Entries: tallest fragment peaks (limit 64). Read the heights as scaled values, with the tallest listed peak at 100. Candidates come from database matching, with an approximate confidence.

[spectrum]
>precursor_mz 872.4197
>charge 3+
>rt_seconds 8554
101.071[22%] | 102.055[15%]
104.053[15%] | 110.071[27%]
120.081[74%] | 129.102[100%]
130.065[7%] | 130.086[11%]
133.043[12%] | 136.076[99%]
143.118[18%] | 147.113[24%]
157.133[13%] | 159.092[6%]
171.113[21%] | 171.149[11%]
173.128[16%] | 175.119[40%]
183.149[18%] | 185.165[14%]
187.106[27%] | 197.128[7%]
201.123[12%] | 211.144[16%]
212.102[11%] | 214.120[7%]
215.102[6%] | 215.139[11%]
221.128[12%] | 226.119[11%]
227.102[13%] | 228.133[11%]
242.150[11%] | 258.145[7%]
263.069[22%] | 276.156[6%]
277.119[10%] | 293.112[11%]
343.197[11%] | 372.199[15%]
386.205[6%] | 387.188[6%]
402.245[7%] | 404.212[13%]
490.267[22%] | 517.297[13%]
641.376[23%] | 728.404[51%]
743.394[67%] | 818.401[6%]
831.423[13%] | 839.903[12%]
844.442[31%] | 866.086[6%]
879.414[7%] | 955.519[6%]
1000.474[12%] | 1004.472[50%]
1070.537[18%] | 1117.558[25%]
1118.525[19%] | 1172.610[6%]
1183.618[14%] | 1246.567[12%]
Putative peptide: DVKFPLM[Oxidation]LDMYELC[Carbamidomethyl]TPELQEK
Confidence in the match: tentative
Alternatives: DVKFPLMLDM[Oxidation]YELC[Carbamidomethyl]TPELQEK - tentative
Same sequence; the site is what is uncertain.
Neutral mass: 2614.237 Da
Fragment ions, taking the likeliest candidate:
ion	m/z
imm Q	101.071
imm E	102.055
imm M	104.053
imm F	120.081
y1-H2O	129.102
y1-NH3	130.086
imm C(cam)	133.043
imm Y	136.076
y1	147.113
int(PL-CO)	183.149
a2	187.106
int(PL)	211.144
b2	215.102
int(PE)	227.102
int(LQ)	242.150
y2-H2O	258.145
y2	276.156
int(YE)	293.112
b3	343.197
y6^2+	372.199
y3-H2O	386.205
y3-NH3	387.188
y3	404.212
b4	490.267
y4	517.297
y6	743.394
y7	844.442
y8	1004.472
y9	1117.558

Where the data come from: The sample comes from Homo sapiens. Sample conditions: strain: primary erythroid progenitor (CFU-E) cells; material: whole cell lysate; clinical group: healthy donor; treatment: unstimulated, growth factor deprived; method: label-free LC-MS/MS, Q Exactive. The proteins underwent trypsin digestion. Which fragmentation method? HCD.